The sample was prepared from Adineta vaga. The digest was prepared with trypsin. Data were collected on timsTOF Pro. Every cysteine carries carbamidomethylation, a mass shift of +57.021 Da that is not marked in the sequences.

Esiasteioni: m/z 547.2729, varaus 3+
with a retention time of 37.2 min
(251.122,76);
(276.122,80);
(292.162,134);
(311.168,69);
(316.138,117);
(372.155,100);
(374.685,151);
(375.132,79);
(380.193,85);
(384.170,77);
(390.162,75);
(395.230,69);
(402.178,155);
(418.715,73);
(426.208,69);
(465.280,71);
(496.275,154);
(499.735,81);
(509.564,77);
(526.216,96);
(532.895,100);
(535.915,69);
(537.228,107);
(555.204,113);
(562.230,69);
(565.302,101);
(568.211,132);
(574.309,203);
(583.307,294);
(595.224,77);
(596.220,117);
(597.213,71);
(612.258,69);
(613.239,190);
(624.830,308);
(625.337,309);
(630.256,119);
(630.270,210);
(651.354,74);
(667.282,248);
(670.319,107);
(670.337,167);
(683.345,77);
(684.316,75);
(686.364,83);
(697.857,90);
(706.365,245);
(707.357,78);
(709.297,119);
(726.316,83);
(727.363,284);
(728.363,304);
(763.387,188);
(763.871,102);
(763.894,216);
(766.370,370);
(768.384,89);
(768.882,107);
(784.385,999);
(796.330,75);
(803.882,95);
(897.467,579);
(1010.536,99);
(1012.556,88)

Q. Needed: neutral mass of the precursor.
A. The value is 1638.797 Da, the product of (m/z − 1.00728) and 3.

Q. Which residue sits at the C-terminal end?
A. K (lysine).

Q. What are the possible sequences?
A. NNYTHILGGSSTFTK
Confidence in the match: high, 99%
Alternatives: nothing close

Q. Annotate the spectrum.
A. 276.122 SST internal, 292.162 y_5²⁺, 375.132 b_3-NH3, 384.170 YTH-H2O internal, 395.230 y_3, 402.178 YTH internal, 465.280 THIL internal, 496.275 y_4, 565.302 y_5-H2O, 574.309 y_11²⁺, 583.307 y_5, 612.258 b_5-H2O, 613.239 b_5-NH3, 624.830 y_12²⁺, 625.337 y_12²⁺ 13C, 630.270 b_5, 670.337 y_6, 697.857 y_13-NH3²⁺, 706.365 y_13²⁺, 726.316 b_6-NH3, 727.363 y_7, 763.387 y_14²⁺, 763.894 y_14²⁺ 13C, 766.370 y_8-H2O, 784.385 y_8, 897.467 y_9, 1010.536 y_10

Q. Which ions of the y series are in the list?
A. y3, y4, y5, y6, y7, y8, y9, y10, y11, y12, y13 and y14.

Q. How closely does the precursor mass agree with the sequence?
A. Error in ppm: -2.0 (calculated m/z 547.2740).

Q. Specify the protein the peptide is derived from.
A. Electron transfer flavoprotein subunit alpha (VCS650_LOCUS15428, A0A814HSD8, Adineta steineri), residues 108 to 122 (other genes whose proteins hold it: 11).